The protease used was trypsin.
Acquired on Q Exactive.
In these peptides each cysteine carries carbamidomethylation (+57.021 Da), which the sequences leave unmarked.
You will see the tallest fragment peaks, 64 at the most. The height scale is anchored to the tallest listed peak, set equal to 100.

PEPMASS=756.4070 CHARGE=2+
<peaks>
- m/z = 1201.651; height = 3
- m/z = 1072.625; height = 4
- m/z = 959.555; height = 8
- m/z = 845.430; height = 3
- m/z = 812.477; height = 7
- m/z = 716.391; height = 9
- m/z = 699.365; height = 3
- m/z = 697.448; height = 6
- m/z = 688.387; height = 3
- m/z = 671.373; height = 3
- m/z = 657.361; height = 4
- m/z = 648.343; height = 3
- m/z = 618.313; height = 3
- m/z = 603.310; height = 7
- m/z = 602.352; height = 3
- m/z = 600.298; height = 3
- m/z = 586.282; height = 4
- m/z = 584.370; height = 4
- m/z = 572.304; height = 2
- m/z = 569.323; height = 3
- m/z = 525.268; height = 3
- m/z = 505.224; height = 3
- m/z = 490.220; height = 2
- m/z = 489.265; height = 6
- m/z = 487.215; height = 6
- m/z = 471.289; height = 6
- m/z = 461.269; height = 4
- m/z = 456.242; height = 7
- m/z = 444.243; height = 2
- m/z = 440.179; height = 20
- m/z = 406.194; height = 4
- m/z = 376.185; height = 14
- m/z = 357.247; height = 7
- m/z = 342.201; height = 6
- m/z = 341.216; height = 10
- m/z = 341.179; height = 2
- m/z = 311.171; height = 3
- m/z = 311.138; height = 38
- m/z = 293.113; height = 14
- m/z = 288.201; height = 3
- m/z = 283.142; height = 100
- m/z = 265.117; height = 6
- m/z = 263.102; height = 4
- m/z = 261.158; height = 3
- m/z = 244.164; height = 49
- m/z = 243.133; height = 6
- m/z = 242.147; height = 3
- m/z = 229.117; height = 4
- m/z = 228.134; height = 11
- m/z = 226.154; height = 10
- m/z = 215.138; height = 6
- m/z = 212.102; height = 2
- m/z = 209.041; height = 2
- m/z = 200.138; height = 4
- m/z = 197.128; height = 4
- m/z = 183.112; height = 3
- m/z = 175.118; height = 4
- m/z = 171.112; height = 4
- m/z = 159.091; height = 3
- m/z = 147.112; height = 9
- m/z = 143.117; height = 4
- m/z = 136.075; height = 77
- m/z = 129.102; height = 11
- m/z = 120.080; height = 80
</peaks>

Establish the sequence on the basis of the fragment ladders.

The 2+ precursor ion, m/z 756.4070, has neutral mass 1510.799 Da.

y series | from C-terminus | start H2O + H+ (19.018):
y1 147.112: +128.094 = K
y2 244.164: +97.052 = P
y3 357.247: +113.083 = L/I
y4 471.289: +114.042 = N
y5 584.370: +113.081 = L/I
y6 697.448: +113.078 = L/I
y7 812.477: +115.029 = D
y8 959.555: +147.078 = F
y9 1072.625: +113.070 = L/I
From the last y ion to the intact peptide (MH+): 439.18 = an unresolved gap

Series: b; read from: N-terminus; start: a proton (1.007):
b2 311.138: +310.131 = a gap (could be F + Y, in either order)
b3 440.179: +129.041 = E

Putting the steps together: <310.131>ELFDLLNLPK. This is not a full sequence. I and L are not distinguished.

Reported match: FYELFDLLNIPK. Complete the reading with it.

- FY: calculated 310.132, observed 310.131
The peptide's calculated mass is 1510.807 Da.

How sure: 0.99
Peak assignments: 147.112 = y1, 244.164 = y2, 357.247 = y3, 471.289 = y4, 584.370 = y5, 697.448 = y6, 812.477 = y7, 959.555 = y8, 1072.625 = y9, 311.138 = b2, 440.179 = b3, 129.102 = y1-H2O, 226.154 = y2-H2O, 283.142 = a2, 200.138 = LN-CO internal, 215.138 = EL-CO internal, 228.134 = LN internal, 229.117 = DL internal, 243.133 = EL internal, 261.158 = LF internal, 263.102 = FD internal, 265.117 = YE-CO internal, 293.113 = YE internal, 341.216 = LLN internal, 342.201 = DLL internal, 376.185 = LFD internal, 406.194 = YEL internal, 456.242 = DLLN internal, 489.265 = LFDL internal, 505.224 = ELFD internal, 120.080 = imm. F, 136.075 = imm. Y